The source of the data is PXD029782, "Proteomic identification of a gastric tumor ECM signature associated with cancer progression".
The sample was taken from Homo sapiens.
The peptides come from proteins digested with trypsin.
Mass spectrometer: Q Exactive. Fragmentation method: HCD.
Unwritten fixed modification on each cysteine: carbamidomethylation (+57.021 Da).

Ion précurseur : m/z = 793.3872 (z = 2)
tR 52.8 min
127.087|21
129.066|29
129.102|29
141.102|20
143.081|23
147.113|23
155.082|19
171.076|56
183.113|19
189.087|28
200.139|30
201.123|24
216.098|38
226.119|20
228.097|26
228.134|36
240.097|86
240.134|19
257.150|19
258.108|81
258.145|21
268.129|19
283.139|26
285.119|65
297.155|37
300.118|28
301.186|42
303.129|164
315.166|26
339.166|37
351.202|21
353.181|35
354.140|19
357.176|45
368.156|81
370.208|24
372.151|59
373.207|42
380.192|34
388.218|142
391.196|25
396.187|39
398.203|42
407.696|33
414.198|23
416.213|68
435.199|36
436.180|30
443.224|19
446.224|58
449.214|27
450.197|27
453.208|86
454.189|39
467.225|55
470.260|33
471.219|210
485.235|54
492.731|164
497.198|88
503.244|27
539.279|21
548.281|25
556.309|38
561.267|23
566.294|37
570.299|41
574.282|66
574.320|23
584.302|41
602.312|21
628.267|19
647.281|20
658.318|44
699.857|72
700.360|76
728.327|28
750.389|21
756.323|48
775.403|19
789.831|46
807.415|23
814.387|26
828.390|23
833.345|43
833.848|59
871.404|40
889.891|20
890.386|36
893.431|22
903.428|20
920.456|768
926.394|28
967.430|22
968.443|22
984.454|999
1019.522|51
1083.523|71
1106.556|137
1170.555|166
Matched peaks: y(6) = 570.30, y(8) = 814.39, y(8)²⁺ = 407.70, y(9) = 871.40, y(10) = 984.45, y(10)²⁺ = 492.73, y(11) = 1083.52, b(2) = 189.09, b(4) = 303.13, b(5) = 416.21, b(6) = 503.24, b(7) = 602.31, y(8)-CH4SO = 750.39, y(10)-CH4SO = 920.46, y(10)-NH3 = 967.43, y(11)-CH4SO = 1019.52, y(12)-CH4SO = 1106.56, b(2)-H2O = 171.08, b(3)-H2O = 228.10, b(4)-H2O = 285.12, b(5)-H2O = 398.20, b(6)-H2O = 485.24, b(7)-H2O = 584.30, a(5) = 388.22, a(7) = 574.32, TGG internal = 216.10, GGI internal = 228.13, GIS-H2O internal = 240.13, GIS internal = 258.15, P(ox)GP internal = 268.13, GGIS internal = 315.17, PSGP internal = 339.17, SVP(ox)G internal = 357.18
Ranked matches:
#1 STGGISVP(ox)GPM(ox)GPSGPR (0.55)
#2 STGGISVP(ox)GP(ox)MGPSGPR (0.15)
#3 none of these (0.30)
Neutral mass: 1584.760 Da